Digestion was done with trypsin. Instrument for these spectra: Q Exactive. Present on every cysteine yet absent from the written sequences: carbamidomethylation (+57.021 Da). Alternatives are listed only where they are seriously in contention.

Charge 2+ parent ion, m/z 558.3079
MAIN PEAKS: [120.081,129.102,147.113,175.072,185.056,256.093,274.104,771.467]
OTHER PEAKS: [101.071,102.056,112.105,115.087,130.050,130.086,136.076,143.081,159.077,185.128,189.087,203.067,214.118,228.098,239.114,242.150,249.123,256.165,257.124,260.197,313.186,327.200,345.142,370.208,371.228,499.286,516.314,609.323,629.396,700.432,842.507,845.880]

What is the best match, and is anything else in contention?
DSAAAALQQIK (confident)

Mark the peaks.
147.113: y1
260.197: y2
516.314: y4
629.396: y5
700.432: y6
771.467: y7
842.507: y8
203.067: b2
274.104: b3
345.142: b4
129.102: y1-H2O
130.086: y1-NH3
371.228: y3-NH3
499.286: y4-NH3
185.056: b2-H2O
256.093: b3-H2O
175.072: a2
115.087: int(AA-CO)
143.081: int(AA)
159.077: int(SA)
185.128: int(AL)
214.118: int(AAA)
242.150: int(LQ)
256.165: int(AAL)
257.124: int(QQ)
313.186: int(ALQ)
327.200: int(AAAL)
370.208: int(LQQ)
101.071: immonium Q

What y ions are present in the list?
y1, y2, y4, y5, y6, y7 and y8.

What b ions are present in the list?
b2, b3 and b4.

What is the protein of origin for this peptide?
ATPase AAA (TPE_1255, S5ZU87, Treponema pedis), residues 487 to 497 (not unique: other genes encoding it, 2).

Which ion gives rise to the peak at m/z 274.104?
Identity of m/z 274.104: b3 - the first 3 residues (DSA), charge 1+.